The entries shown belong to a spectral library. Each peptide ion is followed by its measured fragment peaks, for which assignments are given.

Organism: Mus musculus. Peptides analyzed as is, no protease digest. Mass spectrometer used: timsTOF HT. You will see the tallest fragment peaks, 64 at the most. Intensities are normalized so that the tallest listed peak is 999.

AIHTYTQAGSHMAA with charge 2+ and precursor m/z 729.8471
638.284, 999 "y12(2+) 13C"
637.784, 818 "y12(2+)"
685.318, 719 "b13(2+)"
720.842, 700 "precursor-H2O(2+)"
584.287, 600 "b11(2+)"
649.801, 416 "b12(2+)"
1137.502, 323 "y11"
573.242, 319 "y6"
628.779, 212 "y12-H2O(2+)"
1036.455, 183 "y10"
586.297, 171 "b5"
685.835, 160
712.335, 152
846.375, 152
322.190, 142 "b3"
731.921, 139
478.284, 133
594.260, 126
405.228, 124 "b4-H2O"
570.782, 122
593.254, 120
677.545, 118
584.773, 117
1139.516, 117
731.821, 117
575.279, 117 "b11-H2O(2+)"
676.320, 116 "b13-H2O(2+)"
873.388, 112 "y9"
593.266, 112
674.044, 112
570.286, 111
612.305, 109
424.228, 108
636.802, 106
721.820, 103
886.444, 100 "b8"
644.289, 98 "y7"
629.774, 98
1032.503, 94
279.154, 94
423.238, 93 "b4"
772.343, 92 "y8"
492.223, 90
593.776, 86
557.748, 85
584.803, 84
667.808, 83
721.311, 82
1012.480, 82 "b10-H2O"
322.184, 81
770.117, 79
636.303, 79
557.740, 76
977.419, 75
874.414, 71
650.324, 71
559.320, 70
561.784, 70
545.250, 70
711.829, 69
1014.484, 68
1036.427, 67
562.769, 65
699.815, 65
Conf.: 99%